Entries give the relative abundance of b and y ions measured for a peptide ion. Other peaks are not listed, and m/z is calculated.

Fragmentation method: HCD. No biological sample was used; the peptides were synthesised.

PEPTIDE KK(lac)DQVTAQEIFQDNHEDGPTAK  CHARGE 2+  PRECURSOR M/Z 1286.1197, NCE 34
(218.150, 15) [y2+]; (329.218, 28) [b2+]; (416.250, 18) [y4+]; (444.245, 41) [b3+]; (473.272, 100) [y5+]; (572.304, 25) [b4+]
(588.299, 44) [y6+]; (671.372, 21) [b5+]; (717.341, 33) [y7+]; (843.457, 30) [b7+]; (854.400, 32) [y8+]; (968.443, 42) [y9+]
(971.516, 20) [b8+]; (1100.558, 26) [b9+]; (1177.548, 16) [b20++]; (1213.642, 16) [b10+]; (1358.597, 43) [y12+]; (1471.681, 29) [y13+]
(1600.724, 22) [y14+]; (1900.867, 21) [y17+]

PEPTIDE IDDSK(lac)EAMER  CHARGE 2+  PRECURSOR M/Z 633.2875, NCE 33
(175.119, 21) [y1+]; (229.118, 25) [b2+]; (304.162, 12) [y2+]; (344.145, 11) [b3+]; (418.203, 5) [y6++]; (431.177, 3) [b4+]
(435.202, 18) [y3+]; (461.719, 2) [y7++]; (506.239, 50) [y4+]; (635.282, 70) [y5+]; (835.398, 38) [y6+]; (922.430, 50) [y7+]
(1037.457, 80) [y8+]; (1152.484, 100) [y9+]

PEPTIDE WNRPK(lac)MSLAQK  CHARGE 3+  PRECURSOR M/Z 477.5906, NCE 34
(147.113, 68) [y1+]; (229.119, 5) [b3++]; (275.171, 27) [y2+]; (346.208, 49) [y3+]; (377.703, 6) [b5++]; (457.231, 12) [b3+]
(459.293, 16) [y4+]; (487.771, 8) [y8++]; (546.325, 39) [y5+]; (554.283, 11) [b4+]; (565.821, 13) [y9++]; (622.843, 100) [y10++]
(642.830, 3) [b10++]; (677.365, 13) [y6+]; (754.399, 11) [b5+]; (877.481, 4) [y7+]; (974.534, 14) [y8+]; (1085.556, 3) [b8+]
(1156.593, 4) [b9+]

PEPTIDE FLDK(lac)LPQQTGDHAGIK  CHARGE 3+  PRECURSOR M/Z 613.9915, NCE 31
(147.113, 40) [y1+]; (260.197, 5) [y2+]; (261.160, 30) [b2+]; (288.655, 2) [b4++]; (317.218, 5) [y3+]; (349.185, 7) [y7++]
(376.187, 13) [b3+]; (388.255, 9) [y4+]; (393.723, 3) [b6++]; (399.709, 5) [y8++]; (525.314, 19) [y5+]; (527.767, 9) [y10++]
(576.294, 100) [y11++]; (576.303, 100) [b4+]; (632.836, 25) [y12++]; (640.341, 6) [y6+]; (658.330, 1) [b11++]; (689.387, 18) [b5+]
(697.363, 21) [y7+]; (732.894, 7) [y13++]; (762.378, 2) [b13++]; (786.440, 2) [b6+]; (790.407, 6) [y14++]; (790.889, 11) [b14++]
(798.410, 32) [y8+]; (846.949, 3) [y15++]; (847.431, 1) [b15++]; (914.498, 1) [b7+]; (926.469, 21) [y9+]; (1054.528, 6) [y10+]
(1151.580, 43) [y11+]; (1264.664, 1) [y12+]

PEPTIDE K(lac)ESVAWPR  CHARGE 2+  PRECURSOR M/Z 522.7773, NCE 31
(175.119, 96) [y1+]; (272.172, 56) [y2+]; (294.155, 1) [b5++]; (330.166, 33) [b2+]; (417.198, 19) [b3+]; (458.251, 11) [y3+]
(529.288, 26) [y4+]; (628.357, 12) [y5+]; (715.389, 100) [y6+]; (773.383, 11) [b6+]; (844.431, 25) [y7+]